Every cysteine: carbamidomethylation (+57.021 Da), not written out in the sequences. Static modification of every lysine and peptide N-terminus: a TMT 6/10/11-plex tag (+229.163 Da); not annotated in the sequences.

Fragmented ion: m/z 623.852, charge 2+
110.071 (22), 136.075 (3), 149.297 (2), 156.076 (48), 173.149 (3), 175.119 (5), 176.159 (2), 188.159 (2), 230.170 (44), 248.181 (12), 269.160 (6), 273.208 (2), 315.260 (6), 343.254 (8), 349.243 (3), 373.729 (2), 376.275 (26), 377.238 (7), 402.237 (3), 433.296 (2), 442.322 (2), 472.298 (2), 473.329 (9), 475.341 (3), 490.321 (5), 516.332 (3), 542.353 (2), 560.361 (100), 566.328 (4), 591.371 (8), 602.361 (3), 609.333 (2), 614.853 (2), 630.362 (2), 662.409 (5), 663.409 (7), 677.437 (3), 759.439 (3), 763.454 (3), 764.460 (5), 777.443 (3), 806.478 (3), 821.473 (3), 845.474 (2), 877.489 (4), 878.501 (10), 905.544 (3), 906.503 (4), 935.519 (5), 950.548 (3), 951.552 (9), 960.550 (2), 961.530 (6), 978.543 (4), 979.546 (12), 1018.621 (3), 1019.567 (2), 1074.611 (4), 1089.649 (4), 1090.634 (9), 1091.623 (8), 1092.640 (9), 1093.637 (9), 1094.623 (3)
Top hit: FITATGGTLH (0.99)
Formula: C54[13C]4H92N13[15N]O16
Neutral mass: 1245.689 Da
Order not fixed by the main ion series: none
Fragment assignments: y1 = 156.08; y2 = 269.16; b1 = 377.24; b2 = 490.32; b3 = 591.37; b4 = 662.41; b5 = 763.45; b7 = 877.49; b8 = 978.54; b9 = 1091.62; a1 = 349.24; a8 = 950.55; parent-H2O²⁺ = 614.85; H immonium = 110.07; tag ion = 230.17

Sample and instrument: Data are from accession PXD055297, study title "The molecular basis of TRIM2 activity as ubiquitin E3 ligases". Species in the dataset: Homo sapiens and Mus musculus. Sample details: method: TMT isobaric labelling, high pH reversed-phase fractionation, nanoLC-MS/MS DDA; fraction: fraction 3. The sample was digested using trypsin. Fragmented by HCD.